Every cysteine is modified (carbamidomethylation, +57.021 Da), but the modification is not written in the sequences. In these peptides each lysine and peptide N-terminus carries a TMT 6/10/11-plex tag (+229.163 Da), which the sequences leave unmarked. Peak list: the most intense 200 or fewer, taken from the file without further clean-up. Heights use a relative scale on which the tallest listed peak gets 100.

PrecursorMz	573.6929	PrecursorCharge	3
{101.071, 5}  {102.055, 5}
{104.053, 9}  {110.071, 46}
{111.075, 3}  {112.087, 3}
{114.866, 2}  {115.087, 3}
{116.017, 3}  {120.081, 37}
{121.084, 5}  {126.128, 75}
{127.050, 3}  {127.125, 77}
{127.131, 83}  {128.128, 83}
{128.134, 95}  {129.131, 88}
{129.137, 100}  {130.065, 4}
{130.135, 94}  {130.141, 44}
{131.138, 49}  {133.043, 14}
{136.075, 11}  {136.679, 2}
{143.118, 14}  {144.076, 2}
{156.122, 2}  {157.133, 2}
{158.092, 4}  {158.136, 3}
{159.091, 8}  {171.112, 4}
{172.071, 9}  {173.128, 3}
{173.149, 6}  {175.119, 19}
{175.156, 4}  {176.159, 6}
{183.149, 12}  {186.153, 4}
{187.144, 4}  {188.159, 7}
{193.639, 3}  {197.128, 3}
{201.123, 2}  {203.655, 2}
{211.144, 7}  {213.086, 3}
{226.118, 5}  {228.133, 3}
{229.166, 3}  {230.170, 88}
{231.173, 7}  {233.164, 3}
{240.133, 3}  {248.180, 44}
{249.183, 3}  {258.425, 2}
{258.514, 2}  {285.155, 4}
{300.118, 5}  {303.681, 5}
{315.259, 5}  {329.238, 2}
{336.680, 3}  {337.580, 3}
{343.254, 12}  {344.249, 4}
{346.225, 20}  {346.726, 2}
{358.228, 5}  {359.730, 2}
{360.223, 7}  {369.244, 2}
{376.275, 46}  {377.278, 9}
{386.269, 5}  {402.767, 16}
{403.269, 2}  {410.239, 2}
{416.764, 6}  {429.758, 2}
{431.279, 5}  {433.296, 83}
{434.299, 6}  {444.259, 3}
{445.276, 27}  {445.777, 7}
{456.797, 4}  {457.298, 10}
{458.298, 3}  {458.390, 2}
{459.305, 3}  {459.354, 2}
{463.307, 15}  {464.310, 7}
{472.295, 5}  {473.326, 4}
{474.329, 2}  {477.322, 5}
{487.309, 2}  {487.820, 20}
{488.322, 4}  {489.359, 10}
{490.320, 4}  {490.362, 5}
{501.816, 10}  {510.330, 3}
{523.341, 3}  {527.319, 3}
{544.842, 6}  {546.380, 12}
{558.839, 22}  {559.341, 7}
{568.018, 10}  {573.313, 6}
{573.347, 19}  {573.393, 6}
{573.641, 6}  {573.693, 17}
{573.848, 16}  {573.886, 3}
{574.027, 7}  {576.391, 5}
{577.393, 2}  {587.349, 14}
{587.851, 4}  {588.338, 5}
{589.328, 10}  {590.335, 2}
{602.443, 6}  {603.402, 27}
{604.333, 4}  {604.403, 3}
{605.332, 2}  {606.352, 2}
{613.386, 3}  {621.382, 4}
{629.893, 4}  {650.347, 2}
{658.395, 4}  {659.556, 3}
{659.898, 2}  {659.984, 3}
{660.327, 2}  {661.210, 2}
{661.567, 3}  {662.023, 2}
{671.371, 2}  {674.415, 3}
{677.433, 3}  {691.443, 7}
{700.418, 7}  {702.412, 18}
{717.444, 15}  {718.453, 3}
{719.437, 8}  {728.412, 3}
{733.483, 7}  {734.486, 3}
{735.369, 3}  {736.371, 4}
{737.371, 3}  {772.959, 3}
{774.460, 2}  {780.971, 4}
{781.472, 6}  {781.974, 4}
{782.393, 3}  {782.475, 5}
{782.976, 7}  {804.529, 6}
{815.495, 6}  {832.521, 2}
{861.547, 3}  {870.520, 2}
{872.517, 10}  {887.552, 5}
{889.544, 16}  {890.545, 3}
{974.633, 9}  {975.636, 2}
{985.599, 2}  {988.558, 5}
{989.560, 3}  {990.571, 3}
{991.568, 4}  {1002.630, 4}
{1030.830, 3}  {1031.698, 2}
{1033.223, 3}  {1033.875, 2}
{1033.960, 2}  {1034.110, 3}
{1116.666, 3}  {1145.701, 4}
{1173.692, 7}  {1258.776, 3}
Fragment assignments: 376.275 [y1 +K], 433.296 [y2 +G], 546.380 [y3 +I], 603.402 [y4 +G], 717.444 [y5 +N], 887.552 [y7 +GL], 386.269 [b1 +R], 193.639 [b1(2+)], 606.352 [b3 +YG], 303.681 [b3(2+)], 719.437 [b4 +L], 360.223 [b4(2+)], 832.521 [b5 +I], 416.764 [b5(2+)], 889.544 [b6 +G], 445.276 [b6(2+)], 1002.630 [b7 +L], 501.816 [b7(2+)], 1116.666 [b8 +N], 558.839 [b8(2+)], 1173.692 [b9 +G], 587.349 [b9(2+)], 700.418 [y5-NH3], 870.520 [y7-NH3], 589.328 [b3-NH3], 702.412 [b4-NH3], 815.495 [b5-NH3], 872.517 [b6-NH3], 985.599 [b7-NH3], 691.443 [a4], 804.529 [a5], 861.547 [a6], 974.633 [a7], 1145.701 [a9], 568.018 [precursor-NH3(3+)], 573.693 [precursor(3+)], 228.133 [internal GIG], 285.155 [internal GLN], 112.087 [R-NH3 immonium], 136.075 [Y immonium], 230.170 [intact tag], 126.128 [reporter ion], 127.125 [reporter ion], 127.131 [reporter ion], 128.128 [reporter ion], 128.134 [reporter ion], 129.131 [reporter ion], 129.137 [reporter ion], 130.135 [reporter ion], 130.141 [reporter ion], 131.138 [reporter ion], 231.173 [intact tag+i], 377.278 [y1+i], 434.299 [y2+i], 445.777 [b6(2+)+i], 559.341 [b8(2+)+i], 574.027 [precursor(3+)+i], 587.851 [b9(2+)+i], 590.335 [b3-NH3+i], 604.403 [y4+i], 718.453 [y5+i], 890.545 [b6+i], 975.636 [a7+i]
Plausible peptides:
1) RYGLIGLNGIGK, probability 99%
Modifications: only the fixed ones
Share of listed intensity explained: 65%
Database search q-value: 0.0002
Precursor neutral mass: 1718.057 Da
Residues whose order the peaks leave open: Y2-G3

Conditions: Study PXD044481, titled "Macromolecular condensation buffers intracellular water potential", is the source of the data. In terms of species, the sample is from Mus musculus. Sample conditions: material: primary lung fibroblasts; tmt channels: control, hypoosmotic, hyperosmotic, low temperature, high temperature (duplicates) mixed in one run. Cleaved with trypsin. The fragmentation method was HCD, and the measurements were made on Q Exactive.